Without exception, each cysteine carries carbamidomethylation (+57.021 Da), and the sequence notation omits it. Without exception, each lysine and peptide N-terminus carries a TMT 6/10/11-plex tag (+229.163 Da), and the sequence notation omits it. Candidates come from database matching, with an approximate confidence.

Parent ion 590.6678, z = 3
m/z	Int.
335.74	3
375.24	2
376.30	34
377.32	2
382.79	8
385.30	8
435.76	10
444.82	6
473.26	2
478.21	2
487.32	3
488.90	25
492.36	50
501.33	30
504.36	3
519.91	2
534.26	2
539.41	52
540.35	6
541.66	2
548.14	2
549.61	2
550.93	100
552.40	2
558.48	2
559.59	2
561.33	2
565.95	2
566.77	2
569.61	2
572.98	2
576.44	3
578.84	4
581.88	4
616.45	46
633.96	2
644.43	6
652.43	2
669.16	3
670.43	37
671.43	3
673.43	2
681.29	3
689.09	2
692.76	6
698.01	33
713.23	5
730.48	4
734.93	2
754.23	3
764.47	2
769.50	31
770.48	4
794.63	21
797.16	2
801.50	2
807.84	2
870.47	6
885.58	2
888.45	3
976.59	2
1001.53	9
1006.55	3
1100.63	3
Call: DQLSQSIVMYK
Chance of being right: 0.99
Modifications: only the fixed ones
Theoretical neutral mass: 1768.9799 Da
Mass error: +0.9 ppm
Explained intensity: 76%
Bonds covered: 8 of 10
Protein: Structural maintenance of chromosomes flexible hinge domain-containing protein 1 (SMCHD1, A6NHR9)
Assignments:
376.30	y1
539.41	y2
670.43	y3
335.74	y3++
769.50	y4
385.30	y4++
473.26	b2
673.43	b4
801.50	b5
888.45	b6
444.82	b6++
1001.53	b7
501.33	b7++
1100.63	b8
550.93	b8++
616.45	b9++
698.01	b10++
870.47	b6-H2O
435.76	b6-H2O++
492.36	b7-H2O++
558.48	a3
377.32	y1 13C
671.43	y3 13C
770.48	y4 13C

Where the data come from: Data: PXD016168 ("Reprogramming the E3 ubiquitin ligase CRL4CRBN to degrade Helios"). Species of origin: Homo sapiens. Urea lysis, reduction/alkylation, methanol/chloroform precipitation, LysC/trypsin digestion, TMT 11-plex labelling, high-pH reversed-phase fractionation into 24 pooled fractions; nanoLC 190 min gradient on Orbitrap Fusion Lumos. The sample was digested using trypsin. Instrument and fragmentation method: Orbitrap Fusion Lumos, CID. Fragment tolerance: 0.5 m/z.